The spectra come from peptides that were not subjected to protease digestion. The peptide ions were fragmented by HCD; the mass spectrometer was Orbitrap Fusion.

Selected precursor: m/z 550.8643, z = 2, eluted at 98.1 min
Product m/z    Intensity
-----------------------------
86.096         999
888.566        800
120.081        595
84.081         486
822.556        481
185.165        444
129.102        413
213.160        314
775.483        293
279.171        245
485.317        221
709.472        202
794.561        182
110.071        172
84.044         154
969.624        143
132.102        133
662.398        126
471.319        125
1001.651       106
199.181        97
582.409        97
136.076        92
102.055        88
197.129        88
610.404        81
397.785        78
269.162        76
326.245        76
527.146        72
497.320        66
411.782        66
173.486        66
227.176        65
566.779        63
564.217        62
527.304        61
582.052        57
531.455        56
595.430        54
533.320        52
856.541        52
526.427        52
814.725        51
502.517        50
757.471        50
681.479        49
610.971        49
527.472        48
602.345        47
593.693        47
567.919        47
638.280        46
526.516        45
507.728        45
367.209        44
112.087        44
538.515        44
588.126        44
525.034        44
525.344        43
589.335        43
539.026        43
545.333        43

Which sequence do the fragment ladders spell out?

The precursor m/z of 550.8643 at charge 2+ translates to a neutral mass of 1099.714 Da.

y ions read from the C-terminal end; the starting point is water plus a proton (19.018):
y1 132.102: +113.084 = L/I
y2 279.171: +147.069 = F
y ion 662.398: +383.227 = a gap, left open
y ion 775.483: +113.085 = L/I
y ion 888.566: +113.083 = L/I
y ion 1001.651: +113.085 = L/I
From the final y ion to the full peptide (MH+): 99.07 = V

b series (read from the N-terminus; start 1.007, a proton):
b2 213.160: +212.153 = a mass that would fit L/I + V
b3 326.245: +113.085 = L/I
b5 595.430: +269.185 = a mass that would fit L/I + R
b6 709.472: +114.042 = N
b7 822.556: +113.084 = L/I
b8 969.624: +147.068 = F
Final b -> MH+ less water: 113.09 = L/I

Given the precursor mass, the b ion at 595.430 and the y ion at 662.398 break bonds that are 156.10 apart: R

The sequence assigned to this spectrum is VLLIRNIFL, and its computed mass is 1099.712 Da. Caveat: nothing in these steps tells L from I.

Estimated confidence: confident
Matched peaks:
86.096	L/I immonium
888.566	y7
120.081	F immonium
822.556	b7
185.165	a2
213.160	b2
775.483	y6
279.171	y2
485.317	b8^2
709.472	b6
794.561	a7
969.624	b8
132.102	y1
662.398	y5
1001.651	y8
199.181	int. LL-CO
326.245	b3
497.320	int. LIRN
411.782	b7^2
227.176	int. LL
595.430	b5
681.479	a6
112.087	R-NH3 immonium